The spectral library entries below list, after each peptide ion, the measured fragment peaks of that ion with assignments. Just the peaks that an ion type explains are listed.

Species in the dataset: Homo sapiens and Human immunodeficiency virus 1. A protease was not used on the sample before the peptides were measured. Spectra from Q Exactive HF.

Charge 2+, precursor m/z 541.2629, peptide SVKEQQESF
84.08 100 (imm. K-NH3); 101.07 7 (imm. Q); 101.11 4 (imm. K); 102.05 11 (imm. E); 120.08 34 (imm. F); 159.11 67 (a2); 166.09 58 (y1); 187.11 19 (b2);
235.11 5 (y2-H2O); 253.12 37 (y2); 426.23 3 (b4-H2O); 444.24 4 (b4); 514.26 4 (int. KEQQ); 572.30 5 (b5); 700.36 7 (b6); 829.40 4 (b7);
895.41 6 (y7)
ID confidence: high, 99%